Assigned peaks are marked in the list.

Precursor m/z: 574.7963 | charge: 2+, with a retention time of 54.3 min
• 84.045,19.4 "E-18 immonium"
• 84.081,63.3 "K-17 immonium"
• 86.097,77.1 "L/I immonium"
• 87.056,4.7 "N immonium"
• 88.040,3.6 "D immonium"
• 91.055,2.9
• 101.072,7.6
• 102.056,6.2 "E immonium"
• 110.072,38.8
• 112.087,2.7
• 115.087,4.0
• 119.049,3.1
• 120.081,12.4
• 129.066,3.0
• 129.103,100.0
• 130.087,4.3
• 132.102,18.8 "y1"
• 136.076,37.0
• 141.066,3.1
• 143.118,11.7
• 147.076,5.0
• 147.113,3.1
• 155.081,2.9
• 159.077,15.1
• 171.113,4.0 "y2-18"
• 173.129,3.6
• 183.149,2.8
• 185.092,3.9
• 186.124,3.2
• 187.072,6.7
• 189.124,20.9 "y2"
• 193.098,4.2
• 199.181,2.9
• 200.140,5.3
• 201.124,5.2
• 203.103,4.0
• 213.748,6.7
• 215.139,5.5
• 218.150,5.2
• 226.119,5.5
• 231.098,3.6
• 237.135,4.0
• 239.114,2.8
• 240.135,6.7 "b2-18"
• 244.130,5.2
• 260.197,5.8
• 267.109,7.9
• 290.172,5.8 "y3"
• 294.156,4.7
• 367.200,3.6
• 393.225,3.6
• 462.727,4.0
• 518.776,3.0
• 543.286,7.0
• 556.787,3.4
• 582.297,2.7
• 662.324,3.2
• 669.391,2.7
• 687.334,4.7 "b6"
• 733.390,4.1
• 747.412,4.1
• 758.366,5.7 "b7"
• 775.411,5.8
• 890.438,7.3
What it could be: {"KESNDLATTGL": "99%"}
PTMs: none; Molecular formula: C47H81N13O20; Calculated mass: 1147.5721 Da; Organism: Homo sapiens; Order not fixed by the main ion series: K1-L6

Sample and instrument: Source species: Homo sapiens. Conditions of this sample: strain: HAP1; material: cultured cells; extract: HLA class I immunopeptides (W6/32 immunoprecipitation). Digestion protocol: none (no protease). Recorded with HCD fragmentation (instrument: Q Exactive HF).